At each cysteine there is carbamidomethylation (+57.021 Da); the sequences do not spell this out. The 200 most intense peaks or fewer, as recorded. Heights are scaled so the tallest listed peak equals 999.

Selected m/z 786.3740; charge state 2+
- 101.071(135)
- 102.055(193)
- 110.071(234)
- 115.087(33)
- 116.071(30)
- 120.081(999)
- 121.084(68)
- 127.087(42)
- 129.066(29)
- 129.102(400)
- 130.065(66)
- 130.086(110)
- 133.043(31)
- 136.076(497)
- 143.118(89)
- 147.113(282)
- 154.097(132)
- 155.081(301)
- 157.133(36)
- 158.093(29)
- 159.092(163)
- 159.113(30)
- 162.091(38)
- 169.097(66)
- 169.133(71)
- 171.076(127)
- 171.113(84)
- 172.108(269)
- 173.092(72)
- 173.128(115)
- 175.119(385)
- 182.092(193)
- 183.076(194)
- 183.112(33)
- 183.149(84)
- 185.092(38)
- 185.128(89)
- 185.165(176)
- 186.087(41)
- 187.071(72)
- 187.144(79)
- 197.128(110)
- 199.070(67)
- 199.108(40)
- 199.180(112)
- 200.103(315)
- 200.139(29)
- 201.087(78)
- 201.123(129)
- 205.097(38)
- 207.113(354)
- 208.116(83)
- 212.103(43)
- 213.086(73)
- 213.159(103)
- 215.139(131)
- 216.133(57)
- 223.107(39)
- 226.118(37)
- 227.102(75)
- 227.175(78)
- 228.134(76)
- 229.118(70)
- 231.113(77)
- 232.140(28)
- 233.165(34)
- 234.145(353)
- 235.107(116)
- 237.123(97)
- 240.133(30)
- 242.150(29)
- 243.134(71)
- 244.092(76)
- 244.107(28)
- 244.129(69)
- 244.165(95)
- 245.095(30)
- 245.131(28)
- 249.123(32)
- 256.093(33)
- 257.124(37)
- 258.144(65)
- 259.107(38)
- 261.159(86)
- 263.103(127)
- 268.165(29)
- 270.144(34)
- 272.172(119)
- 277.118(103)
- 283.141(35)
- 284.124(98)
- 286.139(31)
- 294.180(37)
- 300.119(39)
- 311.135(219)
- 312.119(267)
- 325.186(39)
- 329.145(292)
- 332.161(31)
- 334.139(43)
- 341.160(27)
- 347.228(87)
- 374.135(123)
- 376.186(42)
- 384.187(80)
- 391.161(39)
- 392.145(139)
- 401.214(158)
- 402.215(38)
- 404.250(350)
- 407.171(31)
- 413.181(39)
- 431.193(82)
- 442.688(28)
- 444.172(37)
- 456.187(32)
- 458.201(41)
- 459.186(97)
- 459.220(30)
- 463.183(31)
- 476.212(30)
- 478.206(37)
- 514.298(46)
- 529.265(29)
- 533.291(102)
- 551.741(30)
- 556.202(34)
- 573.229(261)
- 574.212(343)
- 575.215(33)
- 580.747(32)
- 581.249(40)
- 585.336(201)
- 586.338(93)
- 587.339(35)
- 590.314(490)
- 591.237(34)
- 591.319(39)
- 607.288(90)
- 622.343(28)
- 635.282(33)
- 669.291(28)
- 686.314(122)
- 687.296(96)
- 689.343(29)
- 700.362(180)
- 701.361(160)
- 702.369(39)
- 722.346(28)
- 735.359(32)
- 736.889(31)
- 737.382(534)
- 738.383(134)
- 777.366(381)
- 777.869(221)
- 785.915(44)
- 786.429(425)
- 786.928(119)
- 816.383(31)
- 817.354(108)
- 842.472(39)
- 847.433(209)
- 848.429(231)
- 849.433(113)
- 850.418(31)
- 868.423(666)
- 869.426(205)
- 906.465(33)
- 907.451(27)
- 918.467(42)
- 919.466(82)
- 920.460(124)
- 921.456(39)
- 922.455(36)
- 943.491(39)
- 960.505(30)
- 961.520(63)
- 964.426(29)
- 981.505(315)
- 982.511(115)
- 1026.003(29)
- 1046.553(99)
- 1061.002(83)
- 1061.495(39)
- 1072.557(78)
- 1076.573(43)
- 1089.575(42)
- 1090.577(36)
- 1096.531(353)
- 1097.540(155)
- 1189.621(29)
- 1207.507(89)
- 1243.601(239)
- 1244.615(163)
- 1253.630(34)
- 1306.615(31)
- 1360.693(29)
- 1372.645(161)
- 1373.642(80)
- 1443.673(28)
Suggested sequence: QAEFDIMFGEGISK
Confidence in the match: confident, 99%
Other candidates: none found
PTMs: none; Precursor error: -0.2 ppm; Bond coverage: 13 of 13; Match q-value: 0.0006; Stretches of unproven order: none
Peak assignments: 120.081 is F immonium; 868.423 is y8; 737.382 is y7; 590.314 is y6; 129.102 is y1-H2O; 777.366 is parent-H2O 2+; 234.145 is y2; 1096.531 is y10; 404.250 is y4; 574.212 is b5-NH3; 981.505 is y9; 200.103 is b2; 329.145 is b3; 147.113 is y1; 172.108 is a2; 312.119 is b3-NH3; 573.229 is b5-H2O; 1243.601 is y11; 777.869 is parent-H2O 2+ M+1; 311.135 is b3-H2O; 869.426 is y8 M+1; 183.076 is b2-NH3; 182.092 is b2-H2O; 102.055 is E immonium; 1372.645 is y12; 1097.540 is y10 M+1; 392.145 is internal EFD; 101.071 is a1; 738.383 is y7 M+1; 201.123 is internal IS; 263.103 is internal FD; 374.135 is internal EFD-H2O; 686.314 is b6-H2O; 235.107 is internal FD-CO; 982.511 is y9 M+1; 173.128 is internal IS-CO; 130.086 is y1-NH3; 817.354 is b7-H2O; 277.118 is internal EF; 533.291 is y5; 459.186 is b4-NH3; 687.296 is b6-NH3; 143.118 is internal GI-CO; 1207.507 is b11-H2O; 347.228 is y3; 171.113 is internal GI; 1373.642 is y12 M+1; 201.087 is internal AE; 244.092 is internal GEG; 173.092 is internal AE-CO; 187.071 is internal GE; 229.118 is internal DI; 121.084 is F immonium M+1; 258.144 is internal GIS; 216.133 is y2-H2O; 334.139 is internal FGE; 376.186 is internal FDI; 458.201 is b4-H2O; 591.319 is y6 M+1; 391.161 is internal FGEG; 205.097 is internal FG; 259.107 is internal EF-H2O; 591.237 is b5; 575.215 is b5-NH3 M+1; 183.112 is internal IS-H2O; 249.123 is internal EF-CO; 463.183 is internal AEFD; 850.418 is y8-H2O; 476.212 is b4; 240.133 is internal GIS-H2O; 964.426 is b8-H2O; 245.131 is internal IM; 722.346 is y13 2+; 1443.673 is y13

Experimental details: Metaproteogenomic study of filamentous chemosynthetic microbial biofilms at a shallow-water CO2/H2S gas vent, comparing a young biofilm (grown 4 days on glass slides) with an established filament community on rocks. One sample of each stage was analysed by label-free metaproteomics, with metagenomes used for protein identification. Conditions of this sample: organism: microbial mat metagenome (Epsilon- and Gammaproteobacteria); material: filamentous microbial biofilm; setting: shallow-water marine gas vent, about 3 m depth; extract: total protein, Laemmli buffer and urea, in-gel trypsin digest; method: label-free nanoLC-MS/MS, C18, Q Exactive HF, data-dependent acquisition. Enzyme: trypsin.